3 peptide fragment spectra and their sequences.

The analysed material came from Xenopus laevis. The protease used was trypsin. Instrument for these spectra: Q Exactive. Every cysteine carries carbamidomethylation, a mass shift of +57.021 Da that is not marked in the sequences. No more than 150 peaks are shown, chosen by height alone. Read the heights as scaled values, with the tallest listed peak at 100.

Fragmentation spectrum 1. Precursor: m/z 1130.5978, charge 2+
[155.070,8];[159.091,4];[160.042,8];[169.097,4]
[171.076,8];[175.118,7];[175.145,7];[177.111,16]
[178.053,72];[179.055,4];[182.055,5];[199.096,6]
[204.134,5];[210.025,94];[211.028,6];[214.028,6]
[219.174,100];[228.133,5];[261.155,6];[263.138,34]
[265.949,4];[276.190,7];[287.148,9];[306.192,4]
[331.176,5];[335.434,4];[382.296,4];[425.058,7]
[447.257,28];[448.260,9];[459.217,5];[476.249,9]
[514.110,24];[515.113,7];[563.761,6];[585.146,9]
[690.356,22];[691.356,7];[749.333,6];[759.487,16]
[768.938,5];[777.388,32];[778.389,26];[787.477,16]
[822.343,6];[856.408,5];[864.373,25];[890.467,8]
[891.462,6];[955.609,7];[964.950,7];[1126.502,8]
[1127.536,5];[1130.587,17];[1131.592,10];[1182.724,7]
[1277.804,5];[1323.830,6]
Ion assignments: 204.13 y2+, 261.16 y3+, 476.25 y5+, 822.34 y8+, 787.48 b7+, 1323.83 b13+, 459.22 y5-NH3+, 287.15 b2-NH3+, 759.49 a7+
ID: FRISLGLPVGAVINCADNTGGK via the M+1 peak, probability 85%
Measured neutral mass: 2259.181 Da (M+1 peak); Residues whose order the peaks leave open: F1-L7, P8-I13, C15-D17, N18-T19, G21-K22

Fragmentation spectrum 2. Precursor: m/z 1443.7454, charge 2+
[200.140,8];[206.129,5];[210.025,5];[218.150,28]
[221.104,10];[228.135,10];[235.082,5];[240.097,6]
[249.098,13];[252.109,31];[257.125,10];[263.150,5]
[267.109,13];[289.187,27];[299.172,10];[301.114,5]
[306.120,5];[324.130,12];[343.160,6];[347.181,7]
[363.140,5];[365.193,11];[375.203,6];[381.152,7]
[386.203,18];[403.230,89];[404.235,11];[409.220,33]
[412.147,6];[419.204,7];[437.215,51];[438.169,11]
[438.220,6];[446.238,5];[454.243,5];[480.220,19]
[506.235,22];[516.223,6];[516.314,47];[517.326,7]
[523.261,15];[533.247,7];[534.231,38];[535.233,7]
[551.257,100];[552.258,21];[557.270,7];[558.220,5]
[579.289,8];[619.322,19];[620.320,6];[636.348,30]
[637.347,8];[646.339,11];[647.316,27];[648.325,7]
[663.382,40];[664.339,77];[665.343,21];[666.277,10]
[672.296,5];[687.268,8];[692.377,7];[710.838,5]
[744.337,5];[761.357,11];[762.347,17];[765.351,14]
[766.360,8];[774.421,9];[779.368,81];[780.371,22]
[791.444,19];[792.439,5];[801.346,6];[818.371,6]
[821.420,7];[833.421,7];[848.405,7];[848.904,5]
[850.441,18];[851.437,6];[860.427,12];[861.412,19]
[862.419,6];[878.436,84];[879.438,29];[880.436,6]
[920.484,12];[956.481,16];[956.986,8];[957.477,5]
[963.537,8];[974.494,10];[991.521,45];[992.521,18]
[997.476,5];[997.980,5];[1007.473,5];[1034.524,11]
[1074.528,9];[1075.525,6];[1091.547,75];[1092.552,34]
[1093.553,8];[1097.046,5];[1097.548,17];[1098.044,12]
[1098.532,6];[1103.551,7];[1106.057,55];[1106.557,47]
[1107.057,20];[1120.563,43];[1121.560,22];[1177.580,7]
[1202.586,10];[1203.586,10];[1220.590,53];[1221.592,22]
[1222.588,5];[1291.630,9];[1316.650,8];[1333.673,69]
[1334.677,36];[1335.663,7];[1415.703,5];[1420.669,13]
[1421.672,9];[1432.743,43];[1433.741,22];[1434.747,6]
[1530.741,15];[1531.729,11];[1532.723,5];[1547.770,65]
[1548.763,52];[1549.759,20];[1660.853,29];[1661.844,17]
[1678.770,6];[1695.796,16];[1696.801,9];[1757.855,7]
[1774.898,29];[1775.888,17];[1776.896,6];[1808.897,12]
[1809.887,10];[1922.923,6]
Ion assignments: 437.22 b4+, 551.26 b5+, 664.34 b6+, 779.37 b7+, 878.44 b8+, 991.52 b9+, 1120.56 b10+, 1177.58 b11+, 1291.63 b12+, 1420.67 b13+, 710.84 b13++, 1695.80 b15+, 848.41 b15++, 1922.92 b17+, 997.48 b18++, 1097.05 b20++, 419.20 b4-H2O+, 533.25 b5-H2O+, 534.23 b5-NH3+, 647.32 b6-NH3+, 761.36 b7-H2O+, 762.35 b7-NH3+, 860.43 b8-H2O+, 861.41 b8-NH3+, 974.49 b9-NH3+, 1678.77 b15-NH3+, 409.22 a4+, 523.26 a5+, 636.35 a6+, 850.44 a8+, 257.13 int NAA, 299.17 int INA, 301.11 int EGN, 306.12 int GEH-H2O, 324.13 int GEH, 343.16 int NID, 363.14 int EHN-H2O, 365.19 int HNI, 375.20 int FIN, 381.15 int EHN, 446.24 int FINA, 480.22 int HNID, 438.22 b4+ 13C, 535.23 b5-NH3+ 13C, 552.26 b5+ 13C, 637.35 a6+ 13C, 648.33 b6-NH3+ 13C, 665.34 b6+ 13C, 780.37 b7+ 13C, 848.90 b15++ 13C, 851.44 a8+ 13C, 862.42 b8-NH3+ 13C, 879.44 b8+ 13C, 880.44 b8+ 13C2, 992.52 b9+ 13C, 997.98 b18++ 13C, 1121.56 b10+ 13C, 1421.67 b13+ 13C, 1696.80 b15+ 13C
ID: LGEHNIDVLEGNEQFINAAKIITHPN, probability 98%
Precursor error: +3.1 ppm; Measured neutral mass: 2885.476 Da; Residues whose order the peaks leave open: L1-H4, Q14-F15, I16-N17, A19-K20, I21-N26

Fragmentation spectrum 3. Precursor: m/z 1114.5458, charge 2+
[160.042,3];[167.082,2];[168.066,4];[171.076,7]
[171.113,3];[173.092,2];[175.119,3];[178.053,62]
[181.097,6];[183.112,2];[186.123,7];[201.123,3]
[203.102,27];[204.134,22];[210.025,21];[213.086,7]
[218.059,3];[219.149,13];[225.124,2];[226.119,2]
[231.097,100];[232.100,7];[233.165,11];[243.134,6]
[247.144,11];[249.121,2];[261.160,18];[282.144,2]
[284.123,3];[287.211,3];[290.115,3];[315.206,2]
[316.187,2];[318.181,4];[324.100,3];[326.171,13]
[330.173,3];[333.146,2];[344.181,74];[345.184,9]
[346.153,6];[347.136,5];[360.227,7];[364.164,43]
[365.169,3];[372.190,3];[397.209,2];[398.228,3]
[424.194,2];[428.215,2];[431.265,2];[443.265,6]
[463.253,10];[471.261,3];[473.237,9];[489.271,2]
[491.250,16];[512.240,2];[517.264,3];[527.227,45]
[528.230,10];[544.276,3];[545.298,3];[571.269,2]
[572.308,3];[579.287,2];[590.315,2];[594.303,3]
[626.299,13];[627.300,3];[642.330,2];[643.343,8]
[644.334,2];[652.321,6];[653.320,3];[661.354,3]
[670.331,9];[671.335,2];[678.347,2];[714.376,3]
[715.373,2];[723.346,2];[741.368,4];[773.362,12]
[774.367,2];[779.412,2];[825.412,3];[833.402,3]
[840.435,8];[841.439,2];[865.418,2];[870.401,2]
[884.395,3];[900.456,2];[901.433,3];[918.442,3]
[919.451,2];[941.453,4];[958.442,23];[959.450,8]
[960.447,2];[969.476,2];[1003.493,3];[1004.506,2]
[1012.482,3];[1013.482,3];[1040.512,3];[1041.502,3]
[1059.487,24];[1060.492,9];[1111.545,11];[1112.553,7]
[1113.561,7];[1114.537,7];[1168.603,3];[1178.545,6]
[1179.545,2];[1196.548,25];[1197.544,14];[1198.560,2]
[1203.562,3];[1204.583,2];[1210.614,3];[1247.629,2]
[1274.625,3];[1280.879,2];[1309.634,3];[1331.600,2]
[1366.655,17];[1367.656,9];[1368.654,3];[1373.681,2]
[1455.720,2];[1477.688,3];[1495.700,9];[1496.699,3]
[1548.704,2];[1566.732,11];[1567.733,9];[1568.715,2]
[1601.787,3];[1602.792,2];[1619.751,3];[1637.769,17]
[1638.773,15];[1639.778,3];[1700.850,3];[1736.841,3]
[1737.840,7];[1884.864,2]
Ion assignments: 204.13 y2+, 364.16 y3+, 527.23 y4+, 626.30 y5+, 773.36 y6+, 958.44 y8+, 1059.49 y9+, 1196.55 y10+, 1309.63 y11+, 1366.66 y12+, 1495.70 y13+, 1566.73 y14+, 1637.77 y15+, 1736.84 y16+, 231.10 b2+, 344.18 b3+, 491.25 b4+, 590.32 b5+, 661.35 b6+, 1168.60 b11+, 1601.79 b15+, 1700.85 b16+, 1012.48 b18++, 186.12 y2-H2O+, 346.15 y3-H2O+, 347.14 y3-NH3+, 884.40 y7-NH3+, 1178.55 y10-H2O+, 1477.69 y13-H2O+, 1619.75 y15-H2O+, 213.09 b2-H2O+, 326.17 b3-H2O+, 473.24 b4-H2O+, 572.31 b5-H2O+, 643.34 b6-H2O+, 714.38 b7-H2O+, 203.10 a2+, 316.19 a3+, 463.25 a4+, 171.11 int VA, 218.06 int CG, 219.15 int FV-CO, 225.12 int EL-H2O, 233.17 int LF-CO, 243.13 int EL, 247.14 int FV, 261.16 int LF, 318.18 int FVA, 324.10 int YC, 360.23 int LFV, 424.19 int HTGQ, 431.27 int LFVA, 489.27 int ELFV, 232.10 b2+ 13C, 345.18 b3+ 13C, 365.17 y3+ 13C, 528.23 y4+ 13C, 627.30 y5+ 13C, 715.37 b7-H2O+ 13C, 774.37 y6+ 13C, 959.45 y8+ 13C, 960.45 y8+ 13C2, 1060.49 y9+ 13C, 1179.55 y10-H2O+ 13C, 1197.54 y10+ 13C, 1367.66 y12+ 13C, 1368.65 y12+ 13C2, 1496.70 y13+ 13C, 1567.73 y14+ 13C, 1602.79 b15+ 13C, 1638.77 y15+ 13C, 1639.78 y15+ 13C2, 1737.84 y16+ 13C
ID: TELFVAAEGIHTGQFVYCGK via the M+1 peak, probability 99%
Measured neutral mass: 2227.077 Da (M+1 peak); Residues whose order the peaks leave open: T1-E2, G13-Q14, G19-K20